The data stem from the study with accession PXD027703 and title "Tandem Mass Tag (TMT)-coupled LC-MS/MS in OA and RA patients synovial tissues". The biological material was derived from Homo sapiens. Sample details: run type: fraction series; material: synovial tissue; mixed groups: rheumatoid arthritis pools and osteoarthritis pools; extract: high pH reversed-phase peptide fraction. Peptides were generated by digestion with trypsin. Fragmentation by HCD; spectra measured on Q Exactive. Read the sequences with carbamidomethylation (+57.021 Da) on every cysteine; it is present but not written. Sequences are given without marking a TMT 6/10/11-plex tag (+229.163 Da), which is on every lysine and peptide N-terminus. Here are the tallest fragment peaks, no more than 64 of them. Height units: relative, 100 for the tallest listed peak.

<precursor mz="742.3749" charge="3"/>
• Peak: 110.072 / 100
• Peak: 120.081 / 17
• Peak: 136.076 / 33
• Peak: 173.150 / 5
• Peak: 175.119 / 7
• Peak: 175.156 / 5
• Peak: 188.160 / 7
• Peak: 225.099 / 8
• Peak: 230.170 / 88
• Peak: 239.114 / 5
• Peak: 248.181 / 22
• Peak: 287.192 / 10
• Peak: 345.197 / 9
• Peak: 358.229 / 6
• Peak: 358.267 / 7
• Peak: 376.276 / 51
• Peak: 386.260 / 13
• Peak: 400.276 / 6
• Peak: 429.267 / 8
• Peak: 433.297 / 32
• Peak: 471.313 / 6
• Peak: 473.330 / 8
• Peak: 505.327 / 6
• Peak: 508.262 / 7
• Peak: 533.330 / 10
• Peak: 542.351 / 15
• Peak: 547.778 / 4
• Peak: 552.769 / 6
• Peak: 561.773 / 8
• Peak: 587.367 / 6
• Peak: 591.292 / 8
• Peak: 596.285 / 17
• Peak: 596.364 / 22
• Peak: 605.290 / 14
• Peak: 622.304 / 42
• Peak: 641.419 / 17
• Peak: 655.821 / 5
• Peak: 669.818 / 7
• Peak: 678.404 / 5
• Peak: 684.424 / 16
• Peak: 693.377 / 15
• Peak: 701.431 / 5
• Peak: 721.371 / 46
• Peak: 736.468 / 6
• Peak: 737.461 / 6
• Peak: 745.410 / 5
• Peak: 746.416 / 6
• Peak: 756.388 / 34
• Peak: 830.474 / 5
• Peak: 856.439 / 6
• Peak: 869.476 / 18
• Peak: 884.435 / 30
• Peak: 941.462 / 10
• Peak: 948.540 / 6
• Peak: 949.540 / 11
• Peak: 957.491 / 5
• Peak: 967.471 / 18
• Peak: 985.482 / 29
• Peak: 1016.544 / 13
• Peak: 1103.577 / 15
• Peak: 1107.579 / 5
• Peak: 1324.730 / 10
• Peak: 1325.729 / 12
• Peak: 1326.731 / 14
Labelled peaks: 110.07: imm. H | 230.17: cleaved tag | 376.28: y1 | 721.37: b4 | 622.30: b3 | 756.39: y4 | 136.08: imm. Y | 433.30: y2 | 884.44: b5 | 985.48: b6 | 596.36: y3 | 967.47: b6-H2O | 869.48: y5 | 120.08: imm. F | 596.29: b8-H2O++ | 693.38: a4 | 1103.58: y7 | 605.29: b8++ | 1016.54: y6 | 345.20: b1 | 561.77: b7++ | 225.10: internal-HS | 358.27: y1-H2O | 669.82: b9-H2O++ | 508.26: b2 | 856.44: a5 | 552.77: b7-H2O++ | 239.11: internal-TH | 957.49: a6
Plausible peptides:
1. DYNVYTHSFLCYGK (prob. 99%)
Chemical formula: C97[13C]8H151N21[15N]2O28S
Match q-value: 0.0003
Observed mass: 2224.103 Da